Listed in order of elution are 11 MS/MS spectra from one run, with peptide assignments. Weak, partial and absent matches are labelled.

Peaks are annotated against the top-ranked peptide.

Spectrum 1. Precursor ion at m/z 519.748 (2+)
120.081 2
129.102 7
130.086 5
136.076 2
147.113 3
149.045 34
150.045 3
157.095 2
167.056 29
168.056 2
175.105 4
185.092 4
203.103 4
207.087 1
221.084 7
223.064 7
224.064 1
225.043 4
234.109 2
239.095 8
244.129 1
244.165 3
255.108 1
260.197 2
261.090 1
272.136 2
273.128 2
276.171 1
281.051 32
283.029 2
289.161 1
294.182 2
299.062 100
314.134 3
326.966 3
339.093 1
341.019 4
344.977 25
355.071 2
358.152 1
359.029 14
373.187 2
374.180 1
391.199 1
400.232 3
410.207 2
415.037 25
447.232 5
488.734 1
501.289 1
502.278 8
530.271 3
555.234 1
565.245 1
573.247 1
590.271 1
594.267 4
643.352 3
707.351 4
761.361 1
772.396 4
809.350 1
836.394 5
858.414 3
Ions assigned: y2+ +NR (289.161), y4+ +SA (447.232), y5+ +M(+15.99) (594.267), y6+ +L (707.351), y7+ +E (836.394), b2+ +TT (203.103), y2-NH3+ (272.136), y5-CH4SO+ (530.271), y6-CH4SO+ (643.352), y7-CH4SO+ (772.396), b2-H2O+ (185.092), b3-H2O+ (314.134)
Hits:
  TTELM(+15.99)SANR (0.90)
Intensity explained: 10% | Source protein: Antithrombin-III (serpinc1, A0A8P4GC31) | Protein positions: 157-165

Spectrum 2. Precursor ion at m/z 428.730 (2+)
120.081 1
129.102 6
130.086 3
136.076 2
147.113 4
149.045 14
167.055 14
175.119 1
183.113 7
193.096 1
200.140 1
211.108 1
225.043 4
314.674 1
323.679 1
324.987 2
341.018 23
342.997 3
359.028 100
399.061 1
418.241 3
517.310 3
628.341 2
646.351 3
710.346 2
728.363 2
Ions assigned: y1+ +K (147.113), y3+ +RD (418.241), y4+ +V (517.310), y5+ +E (646.351), y5++ (323.679), b2+ +(-17.03)-QV (211.108), b6+ (710.346), y1-H2O+ (129.102), y1-NH3+ (130.086), y5-H2O+ (628.341), y5-H2O++ (314.674), b2-H2O+ (193.096), a2+ (183.113)
Hits:
  (-17.03)-QVEVRDK (0.99)
Intensity explained: 18% | Source protein: Alpha-2-macroglobulin (LOC127362163, A0A8P4KEH9) | Protein positions: 522-528

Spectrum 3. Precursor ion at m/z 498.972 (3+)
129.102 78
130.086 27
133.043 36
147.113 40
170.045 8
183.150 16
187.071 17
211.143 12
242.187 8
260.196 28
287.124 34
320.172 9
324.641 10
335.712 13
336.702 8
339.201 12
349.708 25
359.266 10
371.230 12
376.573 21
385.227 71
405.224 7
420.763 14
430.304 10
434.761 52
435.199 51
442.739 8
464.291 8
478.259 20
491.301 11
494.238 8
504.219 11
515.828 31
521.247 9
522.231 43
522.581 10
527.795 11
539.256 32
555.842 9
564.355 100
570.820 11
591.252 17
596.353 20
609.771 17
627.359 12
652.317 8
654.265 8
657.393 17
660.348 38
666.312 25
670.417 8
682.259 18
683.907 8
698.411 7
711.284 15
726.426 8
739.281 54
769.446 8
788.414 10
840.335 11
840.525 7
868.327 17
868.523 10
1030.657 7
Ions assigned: y1+ +K (147.113), y2+ +L (260.196), y6+ (726.426), y10++ (570.820), y11++ +L (627.359), y12++ +L (683.907), b2+ +KL (242.187), b6+ (670.417), b6++ (335.712), y1-H2O+ (129.102), y1-NH3+ (130.086)
Hits:
  KLLSLDVSHNKLK (0.90)
Intensity explained: 19% | Source protein: Lumican (A0A8C4ISM2) | Protein positions: 189-201

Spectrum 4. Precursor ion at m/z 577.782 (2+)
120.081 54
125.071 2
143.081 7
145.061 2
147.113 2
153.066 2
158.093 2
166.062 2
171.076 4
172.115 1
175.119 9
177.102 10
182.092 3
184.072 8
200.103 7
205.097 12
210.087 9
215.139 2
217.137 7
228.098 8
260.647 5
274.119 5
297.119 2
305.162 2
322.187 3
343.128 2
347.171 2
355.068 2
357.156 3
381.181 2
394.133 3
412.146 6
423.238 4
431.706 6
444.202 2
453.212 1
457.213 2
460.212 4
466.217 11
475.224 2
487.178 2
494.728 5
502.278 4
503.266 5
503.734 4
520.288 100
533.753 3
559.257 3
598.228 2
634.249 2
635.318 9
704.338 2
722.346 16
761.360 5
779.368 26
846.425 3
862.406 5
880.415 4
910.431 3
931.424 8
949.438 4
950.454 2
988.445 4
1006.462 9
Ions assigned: y1+ +R (175.119), y6+ (722.346), y8+ +ST (910.431), y1-NH3+ (158.093), y6-H2O+ (704.338), a2+ (217.137)
Hits:
  MISTLDAM(+15.99)TR (0.90)
Intensity explained: 9% | Source protein: Serpin peptidase inhibitor, clade A (alpha-1 antiproteinase, antitrypsin), member 10b (serpina10b, A0A8C4EM21) | Protein positions: 205-214

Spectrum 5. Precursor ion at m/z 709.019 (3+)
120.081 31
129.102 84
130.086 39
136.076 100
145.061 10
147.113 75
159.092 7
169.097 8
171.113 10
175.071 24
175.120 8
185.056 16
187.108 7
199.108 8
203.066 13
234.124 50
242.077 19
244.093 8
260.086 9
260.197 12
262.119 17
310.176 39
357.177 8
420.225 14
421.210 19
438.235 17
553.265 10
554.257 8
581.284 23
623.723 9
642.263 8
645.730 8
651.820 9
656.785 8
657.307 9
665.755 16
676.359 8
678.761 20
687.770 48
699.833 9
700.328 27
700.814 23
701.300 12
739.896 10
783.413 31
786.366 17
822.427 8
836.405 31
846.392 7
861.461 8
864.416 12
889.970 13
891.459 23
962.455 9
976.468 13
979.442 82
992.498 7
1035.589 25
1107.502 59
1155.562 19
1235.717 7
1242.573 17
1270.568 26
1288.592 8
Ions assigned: y1+ +K (147.113), y2+ +I (260.197), y9+ (1035.589), y14++ (739.896), y15++ +S (783.413), y17++ +GV (861.461), y18++ +G (889.970), b2+ +DS (203.066), b3+ +G (260.086), y1-H2O+ (129.102), y1-NH3+ (130.086), b2-H2O+ (185.056), b3-H2O+ (242.077), a2+ (175.071), GDA internal (244.093), F immonium (120.081)
Hits:
  DSGSGGVSGDASIGFNKETVIK (0.90)
Intensity explained: 31% | Source protein: Complement component C9 (A0A8C4F532) | Protein positions: 310-331

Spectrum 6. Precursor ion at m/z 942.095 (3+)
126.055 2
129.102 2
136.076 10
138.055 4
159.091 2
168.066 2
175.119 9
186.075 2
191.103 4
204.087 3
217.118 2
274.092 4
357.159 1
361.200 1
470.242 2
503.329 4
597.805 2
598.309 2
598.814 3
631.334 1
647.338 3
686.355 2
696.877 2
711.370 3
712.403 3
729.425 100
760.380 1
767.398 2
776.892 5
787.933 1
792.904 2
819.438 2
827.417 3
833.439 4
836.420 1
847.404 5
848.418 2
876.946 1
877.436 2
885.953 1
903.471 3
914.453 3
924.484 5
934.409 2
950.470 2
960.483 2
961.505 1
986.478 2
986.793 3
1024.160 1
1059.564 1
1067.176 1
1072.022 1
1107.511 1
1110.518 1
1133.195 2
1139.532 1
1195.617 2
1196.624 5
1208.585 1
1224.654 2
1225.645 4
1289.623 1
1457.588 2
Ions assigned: y1+ +R (175.119), y2+ +W (361.200), y5+ +NGV (631.334), y6+ +E (760.380), y7+ +S (847.404), y8+ +L (960.483), y9+ +M(+15.99) (1107.511), y10+ +T (1208.585), W immonium (159.091)
Hits:
  WGEGQPDKSIEATGC(+57.02)TM(+15.99)LSENGVWR (0.90)
Intensity explained: 10%

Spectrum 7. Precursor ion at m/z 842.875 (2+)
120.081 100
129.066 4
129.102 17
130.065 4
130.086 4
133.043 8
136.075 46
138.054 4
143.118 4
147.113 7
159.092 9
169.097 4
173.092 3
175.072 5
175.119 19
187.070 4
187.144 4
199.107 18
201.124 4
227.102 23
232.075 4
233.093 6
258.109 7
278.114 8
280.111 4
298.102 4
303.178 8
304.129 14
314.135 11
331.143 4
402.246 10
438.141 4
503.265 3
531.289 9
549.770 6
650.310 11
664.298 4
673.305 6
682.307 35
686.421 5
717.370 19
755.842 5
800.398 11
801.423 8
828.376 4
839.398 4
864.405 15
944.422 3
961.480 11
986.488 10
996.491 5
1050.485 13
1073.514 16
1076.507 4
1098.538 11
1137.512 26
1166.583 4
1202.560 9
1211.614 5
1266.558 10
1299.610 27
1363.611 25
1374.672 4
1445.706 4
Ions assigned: y1+ +R (175.119), y2+ +Q (303.178), y3+ +V (402.246), y4+ +E (531.289), y5+ +W (717.370), y6+ +M(+15.99) (864.405), y7+ +W (1050.485), y8+ +S (1137.512), y9+ +E (1266.558), y10+ +P (1363.611), y10++ (682.307), y11++ +F (755.842), b2+ +SS (175.072), y7-CH4SO+ (986.488), y8-CH4SO+ (1073.514), y9-CH4SO+ (1202.560), y10-CH4SO+ (1299.610), y10-CH4SO++ (650.310), y10-H2O++ (673.305), b3-H2O+ (304.129), PE-CO internal (199.107), PE internal (227.102), PES internal (314.135), F immonium (120.081), W immonium (159.092)
Hits:
  SSFPESWM(+15.99)WEVQR (0.99)
Intensity explained: 64%

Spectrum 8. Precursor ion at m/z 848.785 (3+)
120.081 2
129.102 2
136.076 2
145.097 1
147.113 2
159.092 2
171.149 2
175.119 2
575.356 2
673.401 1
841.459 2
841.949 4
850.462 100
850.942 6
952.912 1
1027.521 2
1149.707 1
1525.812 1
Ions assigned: y1+ +K (147.113), y10+ (1149.707), y10++ (575.356), y1-H2O+ (129.102), F immonium (120.081)
Hits:
  ENTLIC(+57.02)HVSGFHPPNINIQLLK (0.60)

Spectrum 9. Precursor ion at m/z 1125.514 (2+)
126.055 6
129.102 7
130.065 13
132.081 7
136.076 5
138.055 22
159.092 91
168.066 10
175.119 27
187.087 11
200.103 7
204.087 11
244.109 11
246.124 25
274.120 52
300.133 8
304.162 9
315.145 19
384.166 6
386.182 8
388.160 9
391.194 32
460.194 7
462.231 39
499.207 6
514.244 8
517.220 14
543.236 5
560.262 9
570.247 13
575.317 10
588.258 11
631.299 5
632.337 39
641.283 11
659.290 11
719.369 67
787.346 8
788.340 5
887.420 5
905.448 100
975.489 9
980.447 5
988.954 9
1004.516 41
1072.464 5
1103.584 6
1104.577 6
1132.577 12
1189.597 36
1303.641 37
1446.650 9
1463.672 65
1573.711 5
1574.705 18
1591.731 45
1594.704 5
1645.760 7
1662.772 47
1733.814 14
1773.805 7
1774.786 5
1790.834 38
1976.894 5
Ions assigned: y1+ +R (175.119), y2+ +E (304.162), y3+ +S (391.194), y4+ +A (462.231), y5+ +L (575.317), y6+ +G (632.337), y7+ +S (719.369), y8+ +W (905.448), y9+ +V (1004.516), y10+ +Q (1132.577), y11+ +G (1189.597), y12+ +N (1303.641), y13+ +C(+57.02) (1463.672), y14+ +Q (1591.731), y15+ +A (1662.772), y16+ +A (1733.814), y17+ +G (1790.834), y18+ +W (1976.894), y18++ (988.954), b2+ +SW (274.120), b3+ +W (460.194), b4+ +G (517.220), b5+ +A (588.258), b6+ +A (659.290), b7+ +Q (787.346), y13-NH3+ (1446.650), y14-H2O+ (1573.711), y14-NH3+ (1574.705), y17-NH3+ (1773.805), y18-NH3++ (980.447), b4-H2O+ (499.207), b5-H2O+ (570.247), b6-H2O+ (641.283), a2+ (246.124), a5+ (560.262), a6+ (631.299), AQ internal (200.103), WG internal (244.109), NGQ internal (300.133), WGA internal (315.145), WGAA internal (386.182), W immonium (159.092)
Hits:
  SWWGAAQC(+57.02)NGQVWSGLASER (0.99)
Intensity explained: 86% | Source protein: Sushi domain-containing protein (A0A8C4NNZ1) | Protein positions: 587-606

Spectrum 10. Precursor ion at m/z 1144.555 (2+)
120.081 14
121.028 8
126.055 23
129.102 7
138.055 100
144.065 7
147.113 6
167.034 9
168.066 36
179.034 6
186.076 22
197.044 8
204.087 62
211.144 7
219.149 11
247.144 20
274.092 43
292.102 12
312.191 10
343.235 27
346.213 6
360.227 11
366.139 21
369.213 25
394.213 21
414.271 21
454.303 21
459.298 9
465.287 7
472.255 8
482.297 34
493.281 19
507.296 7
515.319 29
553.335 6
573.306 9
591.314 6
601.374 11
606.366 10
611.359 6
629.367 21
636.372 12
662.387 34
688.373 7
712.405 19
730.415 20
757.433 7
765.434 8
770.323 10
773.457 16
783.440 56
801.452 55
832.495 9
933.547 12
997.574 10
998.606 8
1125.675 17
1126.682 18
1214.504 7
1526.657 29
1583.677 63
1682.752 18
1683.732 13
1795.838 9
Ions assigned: y6+ (770.323), y10+ (1214.504), y13+ +PSQ (1526.657), y14+ +G (1583.677), y15+ +V (1682.752), y16+ +L (1795.838), b2+ +FV (247.144), b3+ +F (394.213), b4+ +V (493.281), b5+ +L (606.366), a2+ (219.149), a4+ (465.287), F immonium (120.081)
Hits:
  FVFVLVGPSQSEIDYSQC(+57.02)GR (0.90)
Intensity explained: 20%

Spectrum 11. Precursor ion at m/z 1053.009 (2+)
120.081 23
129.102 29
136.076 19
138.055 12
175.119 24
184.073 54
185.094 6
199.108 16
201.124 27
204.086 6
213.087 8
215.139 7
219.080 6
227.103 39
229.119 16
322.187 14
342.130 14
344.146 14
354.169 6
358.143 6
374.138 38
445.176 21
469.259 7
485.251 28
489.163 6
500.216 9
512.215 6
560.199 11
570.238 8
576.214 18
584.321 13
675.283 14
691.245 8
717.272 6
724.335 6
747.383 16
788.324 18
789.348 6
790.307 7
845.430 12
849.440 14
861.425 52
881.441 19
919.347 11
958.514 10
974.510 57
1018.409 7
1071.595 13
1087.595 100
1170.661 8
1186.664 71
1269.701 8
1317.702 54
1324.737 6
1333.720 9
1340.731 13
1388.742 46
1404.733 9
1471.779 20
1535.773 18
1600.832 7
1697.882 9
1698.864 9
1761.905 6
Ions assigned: y1+ +R (175.119), y2+ +F (322.187), y3+ +Y (485.251), y4+ +V (584.321), y5+ +Y (747.383), y6+ +N (861.425), y7+ +I (974.510), y8+ +L (1087.595), y9+ +V (1186.664), y10+ +M (1317.702), y11+ +A (1388.742), y12+ +M(+15.99) (1535.773), y14++ +PE (881.441), b2+ +DL (229.119), b3+ +D (344.146), b5+ +PE (570.238), b6+ +M(+15.99) (717.272), b8+ +AM (919.347), y12-CH4SO+ (1471.779), y14-CH4SO+ (1697.882), y14-CH4SO++ (849.440), a2+ (201.124), DP-CO internal (185.094), PE-CO internal (199.108), DP internal (213.087), M(+15.99)A internal (219.080), PE internal (227.103), DPE internal (342.130), PEM(+15.99) internal (374.138), PEM(+15.99)A internal (445.176), DPEM(+15.99) internal (489.163), PEM(+15.99)AM internal (576.214), PEM(+15.99)AMV internal (675.283), F immonium (120.081), Y immonium (136.076)
Hits:
  DLDPEM(+15.99)AMVLINYVYFR (0.99)
Intensity explained: 73% | Source protein: Serpin domain-containing protein (LOC127368456, A0A8C4H2Q1) | Protein positions: 192-208

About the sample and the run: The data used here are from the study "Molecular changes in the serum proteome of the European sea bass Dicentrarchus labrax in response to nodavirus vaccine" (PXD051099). Source organism: Dicentrarchus labrax. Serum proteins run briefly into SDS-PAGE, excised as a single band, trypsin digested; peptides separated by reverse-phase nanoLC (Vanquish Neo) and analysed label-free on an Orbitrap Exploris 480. Sample details: material: blood serum. Protease used: trypsin. The instrument used was Orbitrap Exploris 480.